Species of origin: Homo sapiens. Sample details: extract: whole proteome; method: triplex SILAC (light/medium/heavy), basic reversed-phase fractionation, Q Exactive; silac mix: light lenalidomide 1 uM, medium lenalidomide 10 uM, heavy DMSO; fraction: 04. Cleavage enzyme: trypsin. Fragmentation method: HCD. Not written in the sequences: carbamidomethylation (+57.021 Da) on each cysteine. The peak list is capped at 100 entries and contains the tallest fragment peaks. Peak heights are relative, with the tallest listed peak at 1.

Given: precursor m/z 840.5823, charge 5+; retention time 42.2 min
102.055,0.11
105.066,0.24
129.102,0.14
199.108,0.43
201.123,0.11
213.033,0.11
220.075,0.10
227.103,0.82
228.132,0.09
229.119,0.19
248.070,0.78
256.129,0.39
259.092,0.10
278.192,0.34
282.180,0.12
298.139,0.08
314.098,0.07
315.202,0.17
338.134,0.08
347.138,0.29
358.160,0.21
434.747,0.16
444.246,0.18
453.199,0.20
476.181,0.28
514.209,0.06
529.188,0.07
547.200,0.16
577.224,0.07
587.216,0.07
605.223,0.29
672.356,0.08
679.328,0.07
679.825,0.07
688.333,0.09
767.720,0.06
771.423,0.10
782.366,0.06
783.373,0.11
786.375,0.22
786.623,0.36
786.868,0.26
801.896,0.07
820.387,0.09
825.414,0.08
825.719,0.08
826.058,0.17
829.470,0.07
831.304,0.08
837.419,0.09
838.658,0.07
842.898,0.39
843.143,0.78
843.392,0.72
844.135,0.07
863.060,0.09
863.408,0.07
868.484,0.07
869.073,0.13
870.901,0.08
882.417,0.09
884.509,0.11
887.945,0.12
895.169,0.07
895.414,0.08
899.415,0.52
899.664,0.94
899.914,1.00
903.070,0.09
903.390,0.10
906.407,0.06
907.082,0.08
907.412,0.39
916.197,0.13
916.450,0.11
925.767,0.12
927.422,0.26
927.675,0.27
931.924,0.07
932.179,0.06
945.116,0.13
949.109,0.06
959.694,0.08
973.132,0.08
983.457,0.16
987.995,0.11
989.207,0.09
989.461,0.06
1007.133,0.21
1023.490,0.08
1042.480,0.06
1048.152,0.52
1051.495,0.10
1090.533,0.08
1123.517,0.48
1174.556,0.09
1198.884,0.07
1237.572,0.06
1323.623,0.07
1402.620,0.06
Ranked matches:
- SCVEEPEPEPEAAEGDGDKKGNAEGSSDEEGKLVIDEPAK: fairly high, 90%
Chemical formula: C172H272N46O74S
Precursor error: +2.3 ppm
Bond coverage: 16 of 39
Stretches of unproven order: S1-C2, P6-E7, P8-E9, P10-A12, A13-E14, D16-D18, K19-E24, G25-K32, I35-D36, P38-K40
Ion assignments: 102.055 [immonium E], 129.102 [y1-18], 201.123 [y2-17], 220.075 [a2], 248.070 [b2], 298.139 [int PEA], 315.202 [y3], 347.138 [b3], 358.160 [int VEE], 444.246 [y4], 453.199 [int EPEP], 476.181 [b4], 577.224 [a5], 587.216 [b5-18], 605.223 [b5], 672.356 [y6], 767.720 [y22(3+)], 771.423 [y7], 831.304 [b7], 837.419 [y16(2+)], 863.408 [y25(3+)], 882.417 [y26(3+)], 884.509 [y8], 949.109 [y28(3+)], 1048.152 [y31(3+)], 1123.517 [y33(3+)], 1198.884 [y35(3+)]